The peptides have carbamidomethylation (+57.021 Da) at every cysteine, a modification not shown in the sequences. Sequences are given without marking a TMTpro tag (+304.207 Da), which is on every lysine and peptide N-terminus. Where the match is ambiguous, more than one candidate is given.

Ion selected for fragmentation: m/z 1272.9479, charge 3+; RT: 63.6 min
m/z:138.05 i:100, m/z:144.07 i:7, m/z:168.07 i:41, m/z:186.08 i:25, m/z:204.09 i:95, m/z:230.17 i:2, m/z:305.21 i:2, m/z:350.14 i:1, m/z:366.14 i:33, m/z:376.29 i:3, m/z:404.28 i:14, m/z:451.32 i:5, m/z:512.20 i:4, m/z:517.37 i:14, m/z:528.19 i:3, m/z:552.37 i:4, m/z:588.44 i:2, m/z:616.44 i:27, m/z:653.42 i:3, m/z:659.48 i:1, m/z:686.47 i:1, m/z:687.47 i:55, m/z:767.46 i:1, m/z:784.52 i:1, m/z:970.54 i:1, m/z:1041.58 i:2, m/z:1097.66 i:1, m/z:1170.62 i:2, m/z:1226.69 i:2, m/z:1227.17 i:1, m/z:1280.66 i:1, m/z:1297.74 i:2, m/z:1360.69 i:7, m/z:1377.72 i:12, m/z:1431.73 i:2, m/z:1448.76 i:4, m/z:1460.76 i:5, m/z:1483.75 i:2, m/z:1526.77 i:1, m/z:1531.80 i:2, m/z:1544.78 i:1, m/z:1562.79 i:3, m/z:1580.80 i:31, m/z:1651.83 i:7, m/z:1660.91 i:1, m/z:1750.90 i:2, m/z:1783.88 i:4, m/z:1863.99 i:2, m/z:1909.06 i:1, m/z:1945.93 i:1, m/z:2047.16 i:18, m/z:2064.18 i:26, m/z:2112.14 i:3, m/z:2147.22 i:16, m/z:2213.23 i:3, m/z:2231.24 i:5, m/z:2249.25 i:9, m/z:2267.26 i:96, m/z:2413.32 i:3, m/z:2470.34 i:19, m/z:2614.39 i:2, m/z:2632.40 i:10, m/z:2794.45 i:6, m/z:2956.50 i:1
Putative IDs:
#1 VLVAPPSEEANTTK, glycosylated (about 1753 Da of glycan, composition uncertain) (0.90)
Precursor neutral mass: 3815.822 Da
What each peak is:
ox HexNAc fragment	138.05
ox HexNAc fragment	144.07
ox HexNAc-2H2O	168.07
ox HexNAc-H2O	186.08
ox HexNAc	204.09
intact tag	305.21
ox HexHexNAc	366.14
a1	376.29
b1	404.28
y1	451.32
ox HexHexNAcFuc	512.20
b2	517.37
ox Hex2HexNAc	528.19
y2	552.37
a3	588.44
b3	616.44
y3	653.42
a4	659.48
b4	687.47
y4	767.46
b5	784.52
b8	1097.66
b9	1226.69
y9	1280.66
b10	1297.74
y10-NH3	1360.69
y10	1377.72
y11-NH3	1431.73
y11	1448.76
y13	1660.91
Y0	2064.18
Y1	2267.26
Y1+Fuc	2413.32
Y2	2470.34
Y3	2632.40
Y4	2794.45
Y5	2956.50

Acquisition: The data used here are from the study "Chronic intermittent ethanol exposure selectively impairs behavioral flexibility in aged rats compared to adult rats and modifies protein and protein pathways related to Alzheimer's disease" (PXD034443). Derived from Rattus norvegicus. Conditions of this sample: material: hippocampus; time: young adult (8 weeks old at start); tmt mix: ethanol gavage and water gavage rats; fraction: 2. Protease: trypsin. Instrument | Q Exactive HF.